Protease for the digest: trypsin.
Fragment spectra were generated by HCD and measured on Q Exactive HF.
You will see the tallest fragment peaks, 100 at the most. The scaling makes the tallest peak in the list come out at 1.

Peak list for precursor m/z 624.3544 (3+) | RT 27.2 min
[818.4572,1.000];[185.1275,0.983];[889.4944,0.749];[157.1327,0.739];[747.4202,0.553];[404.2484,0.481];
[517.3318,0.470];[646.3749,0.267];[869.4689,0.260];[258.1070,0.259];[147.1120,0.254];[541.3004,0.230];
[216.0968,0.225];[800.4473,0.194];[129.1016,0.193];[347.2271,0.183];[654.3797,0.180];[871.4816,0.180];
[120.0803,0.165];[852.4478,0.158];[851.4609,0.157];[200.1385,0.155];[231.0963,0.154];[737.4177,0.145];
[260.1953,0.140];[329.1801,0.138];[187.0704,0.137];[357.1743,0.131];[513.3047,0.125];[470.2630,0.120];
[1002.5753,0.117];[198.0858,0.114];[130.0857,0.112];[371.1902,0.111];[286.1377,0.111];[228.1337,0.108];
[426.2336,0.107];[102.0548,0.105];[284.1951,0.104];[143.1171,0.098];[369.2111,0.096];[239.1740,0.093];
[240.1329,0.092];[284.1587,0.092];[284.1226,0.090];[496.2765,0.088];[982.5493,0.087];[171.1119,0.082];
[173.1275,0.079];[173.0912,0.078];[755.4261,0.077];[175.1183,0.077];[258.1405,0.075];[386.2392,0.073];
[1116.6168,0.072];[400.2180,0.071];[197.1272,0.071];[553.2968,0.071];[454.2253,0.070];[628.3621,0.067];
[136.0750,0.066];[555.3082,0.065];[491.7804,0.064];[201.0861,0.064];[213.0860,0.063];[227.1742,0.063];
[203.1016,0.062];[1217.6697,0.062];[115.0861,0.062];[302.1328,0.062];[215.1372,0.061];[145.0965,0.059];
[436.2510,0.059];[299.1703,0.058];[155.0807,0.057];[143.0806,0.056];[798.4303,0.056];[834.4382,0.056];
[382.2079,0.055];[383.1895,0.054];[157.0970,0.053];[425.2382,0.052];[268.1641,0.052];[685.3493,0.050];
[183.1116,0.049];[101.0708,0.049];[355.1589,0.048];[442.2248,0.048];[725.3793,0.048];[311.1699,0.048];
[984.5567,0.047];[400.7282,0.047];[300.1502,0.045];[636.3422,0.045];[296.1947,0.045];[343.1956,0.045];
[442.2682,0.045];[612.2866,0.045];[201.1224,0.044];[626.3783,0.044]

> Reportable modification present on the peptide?
No, there is none to report.

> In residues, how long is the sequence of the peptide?
19 residues.

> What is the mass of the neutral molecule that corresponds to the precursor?
Subtract 1.00728 from the m/z and multiply the result by 3: 1870.041 Da.

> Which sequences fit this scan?
LAVGEALTNLAATEIGSLK
Confidence: 99%

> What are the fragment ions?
[(818.4572, "y8"), (185.1275, "b2"), (889.4944, "y9"), (157.1327, "a2"), (747.4202, "y7"), (404.2484, "y4"), (517.3318, "y5"), (646.3749, "y6"), (869.4689, "b9"), (258.1070, "GEA internal"), (147.1120, "y1"), (541.3004, "b6"), (216.0968, "TN internal"), (800.4473, "y8-H2O"), (129.1016, "y1-H2O"), (347.2271, "y3"), (654.3797, "b7"), (871.4816, "y9-H2O"), (852.4478, "b9-NH3"), (851.4609, "b9-H2O"), (200.1385, "NL-CO internal"), (231.0963, "TE internal"), (737.4177, "b8-H2O"), (260.1953, "y2"), (329.1801, "LTN internal"), (187.0704, "GE internal"), (357.1743, "AVGE internal"), (470.2630, "b5"), (1002.5753, "y10"), (198.0858, "TN-H2O internal"), (130.0857, "y1-NH3"), (371.1902, "GEAL internal"), (286.1377, "VGE internal"), (228.1337, "NL internal"), (102.0548, "immonium E"), (284.1951, "b3"), (143.1171, "AV-CO internal"), (284.1226, "ATE-H2O internal"), (982.5493, "b10"), (171.1119, "AV internal"), (173.1275, "SL-CO internal"), (173.0912, "AT internal"), (755.4261, "b8"), (386.2392, "y4-H2O"), (1116.6168, "y11"), (400.2180, "ALTN internal"), (197.1272, "LT-H2O internal"), (628.3621, "y6-H2O"), (201.0861, "EA internal"), (213.0860, "TE-H2O internal"), (203.1016, "TE-CO internal"), (1217.6697, "y12"), (115.0861, "AA-CO internal"), (302.1328, "ATE internal"), (215.1372, "LT internal"), (145.0965, "AT-CO internal"), (299.1703, "NLA internal"), (155.0807, "AT-H2O internal"), (143.0806, "AA internal"), (157.0970, "VG internal"), (183.1116, "SL-H2O internal"), (311.1699, "LTN-H2O internal"), (400.7282, "y8-H2O 2+"), (201.1224, "SL internal")]

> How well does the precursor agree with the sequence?
+0.1 ppm, based on a calculated m/z of 624.3543.

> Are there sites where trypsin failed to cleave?
Zero missed sites.

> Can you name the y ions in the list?
y1, y2, y3, y4, y5, y6, y7, y8, y9, y10, y11 and y12.

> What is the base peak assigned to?
The signal at m/z 818.4572 corresponds to y8, namely the last 8 residues (ATEIGSLK), charge 1+.